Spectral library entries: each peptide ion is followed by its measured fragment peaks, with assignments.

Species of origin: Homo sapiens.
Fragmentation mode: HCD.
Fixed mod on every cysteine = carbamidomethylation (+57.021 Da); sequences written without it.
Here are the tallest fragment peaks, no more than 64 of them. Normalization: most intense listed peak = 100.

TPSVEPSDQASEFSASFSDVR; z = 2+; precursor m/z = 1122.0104
148.0870(1)
153.1024(2)
157.0973(2) = int PS-28
159.1128(5) = int SV-28
167.0820(4) = int PS-18
171.1133(5) = a(2)
175.1194(18) = y(1)
185.0925(2) = int PS
187.1082(5) = int SV
199.1085(18) = b(2)
244.7961(2)
250.1181(3)
260.5112(2)
266.1494(12) = int PSV-18
268.1294(24) = b(3)-18
274.1876(76) = y(2)
276.7714(3)
284.1618(4) = int PSV
286.1389(6) = b(3)
316.1489(4) = int SVE
324.2260(2)
339.2030(6)
340.1993(3)
344.1526(2)
349.1874(12)
357.2114(2) = a(4)
367.1984(27) = b(4)-18
385.2087(19) = b(4)
413.2014(10) = int PSVE
450.2326(2)
468.2491(3)
476.2458(18) = y(4)
478.2279(9)
486.2584(4) = a(5)
496.2399(37) = b(5)-18
514.2518(100) = b(5)
539.2155(3)
623.3116(11) = y(5)
710.3480(40) = y(6)
740.9482(3)
781.3829(15) = y(7)
813.3683(25) = b(8)
865.3923(16) = y(16)(2+)
868.4209(31) = y(8)
941.4162(5) = b(9)
1012.4651(5) = b(10)
1015.4876(23) = y(9)
1113.5056(16) = prec-17(2+)
1144.5280(5) = y(10)
1228.5393(4) = b(12)
1231.5598(22) = y(11)
1233.5819(5)
1302.6073(11) = y(12)
1375.6208(4) = b(13)
1376.5955(4)
1430.6637(14) = y(13)
1729.7639(69) = y(16)
1858.8090(12) = y(17)
1969.8240(4) = b(19)
Match probability: 99%

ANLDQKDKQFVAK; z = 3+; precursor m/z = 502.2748
101.0714(19) = imm. Q
102.0555(23)
110.0717(19)
120.0813(25) = imm. F
129.0665(8)
129.1025(100) = y(1)-18
130.0503(12)
130.0866(19) = y(1)-17
132.1021(15)
133.0611(8)
136.0758(29)
137.1040(11)
137.1166(88)
141.0662(17)
143.1181(9)
147.0764(18)
147.1130(32) = y(1)
148.0609(11)
155.1279(8)
157.1337(8)
159.0768(15)
159.0919(7)
169.0609(13) = b(2)-17
171.1135(7)
173.0924(8)
173.1287(17)
175.1191(18)
181.1393(7)
185.1293(8)
186.0876(30) = b(2)
187.0723(9)
188.0710(15)
200.1034(16)
200.1400(16) = y(2)-18
201.0872(7)
201.1232(17) = y(2)-17
203.1031(8)
205.0975(12)
217.0819(10)
218.1500(22) = y(2)
235.0923(11)
240.1350(8)
253.1188(7)
299.0619(18)
386.2197(9)
401.7238(8)
415.0382(8)
452.9688(7)
464.2917(8) = y(4)
479.2620(7)
492.7793(8)
493.2662(11)
537.3085(7) = y(9)-18(2+)
537.8038(12) = y(9)-17(2+)
546.3186(7) = y(9)(2+)
603.8264(18) = y(10)(2+)
643.4116(14)
660.3659(18) = y(11)(2+)
691.3887(17)
717.3911(10) = y(12)(2+)
728.3871(10)
799.4233(11)
802.4413(8)
835.4681(7) = y(7)
Match probability: 99%

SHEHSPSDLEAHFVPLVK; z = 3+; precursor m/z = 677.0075
102.0551(10) = imm. E
110.0715(51) = imm. H
120.0810(9) = imm. F
129.1023(47) = y(1)-18
130.0863(42) = y(1)-17
136.0762(7)
147.1129(73) = y(1)
166.8368(7)
175.1190(8)
183.1490(7) = int PL-28
190.1188(5)
191.0812(7)
195.0877(7)
197.1030(11) = a(2)
201.1243(4) = int DL-28
208.0719(12)
211.1444(16) = int PL
225.0983(100) = b(2)
226.1184(13)
227.1023(7)
228.1711(6) = y(2)-18
229.1193(4) = int DL
246.1813(29) = y(2)
249.0985(11) = int HE-18
260.1976(6)
267.1090(11) = int HE
275.1727(5)
276.1342(8)
286.1779(6)
300.1558(29)
303.2028(19)
310.2125(9) = int VPL
336.1305(6) = b(3)-18
354.1408(53) = b(3)
358.2064(5)
372.2243(52)
375.2020(10)
378.1668(4)
384.1983(4)
407.2023(6)
431.1963(11)
432.1662(4)
455.2365(4)
456.3183(59) = y(4)
459.2083(28)
463.2064(4) = a(4)
486.3109(6)
491.1993(11) = b(4)
555.3877(10) = y(5)
560.2187(5) = b(5)-18
578.2311(17) = b(5)
598.3010(4)
633.3828(29)
659.3588(15)
702.4550(25) = y(6)
787.3562(4) = b(14)(2+)
839.5108(13) = y(7)
877.3411(17) = b(8)
897.4119(7)
910.5556(9) = y(8)
996.4794(7)
1083.5063(6)
1119.4648(7) = b(10)
1190.5026(15) = b(11)
Match probability: 99%

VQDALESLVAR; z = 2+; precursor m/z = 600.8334
143.1179(7) = int VA-28
147.1127(11)
159.0916(5)
159.1127(7)
169.0967(6)
171.1128(4) = int VA
173.1284(6) = int SL-28
175.1189(16) = y(1)
183.1126(5) = int SL-18
187.0709(5) = int DA
187.1077(5)
199.1075(5)
199.1802(4)
200.1398(5) = a(2)
201.1234(19) = int SL
211.1074(14) = b(2)-17
213.0868(6)
215.1389(8) = int LE-28
227.1020(5)
228.1340(23) = b(2)
229.1166(5)
235.1075(5)
240.0969(5)
243.1323(5) = int LE
244.0924(10) = int QD
246.1554(6) = y(2)
268.1651(5)
300.1541(7) = int DAL
315.1299(4) = int QDA
333.1765(5)
343.1614(14) = b(3)
345.2240(6) = y(3)
353.1810(8)
371.1912(6)
414.1992(4) = b(4)
462.2207(4)
542.2963(11) = y(10)-18(2+)
545.3416(20) = y(5)
561.2908(6)
561.4319(5)
657.3218(6)
660.3557(4)
673.3624(5)
674.3828(34) = y(6)
678.3625(5)
716.4330(11)
719.3637(6)
730.3820(5)
743.4072(7)
744.3982(7)
746.3832(4)
775.3854(5)
787.4688(24) = y(7)
789.3853(11)
797.4302(4)
829.5066(6)
831.4309(4)
834.3964(9)
842.4831(5)
858.5052(27) = y(8)
922.4472(7)
973.5305(100) = y(9)
1084.5636(12) = y(10)-17
1101.5992(6) = y(10)
Match probability: 99%

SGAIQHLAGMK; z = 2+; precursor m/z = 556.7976
101.0712(12) = imm. Q
104.0531(18) = imm. M
110.0715(39) = imm. H
113.0713(6)
117.0661(26) = a(2)
129.1025(57) = y(1)-18
130.0865(58) = y(1)-17
131.1181(7)
145.0610(90) = b(2)
147.1130(67) = y(1)
157.1337(24) = int AI-28
171.0766(36)
172.1156(6)
175.1191(19)
185.1285(6) = int AI
216.0982(100) = b(3)
217.1372(13)
221.1035(7)
223.1555(13) = int HL-28
242.1502(24) = int IQ
248.1145(12)
249.0984(29)
251.1506(24) = int HL
266.1251(20) = int QH
278.1537(17) = y(2)
297.1924(5)
301.1874(23) = a(4)
304.1771(11)
322.1878(10) = int HLA
329.1824(17) = b(4)
335.1752(33) = y(3)
361.1990(9)
362.1829(18)
366.1414(6)
379.2094(41) = int IQH
406.2124(68) = y(4)
432.2366(6)
433.2199(12)
434.2516(5)
450.2464(10) = int AIQH
489.2797(11)
490.2413(24)
492.2933(5) = int IQHL
507.2683(10)
510.2499(11)
514.2993(23)
519.2967(48) = y(5)
563.3319(7)
566.3056(11) = a(6)
594.3004(19) = b(6)
618.3215(7)
620.3531(6)
638.3101(9)
656.3563(62) = y(6)
679.3907(7) = a(7)
691.3914(5)
707.3851(10) = b(7)
753.3549(8)
766.4059(17)
767.3888(36) = y(7)-17
778.4232(6) = b(8)
784.4158(29) = y(7)
835.4443(14) = b(9)
897.5020(11) = y(8)
Match probability: 99%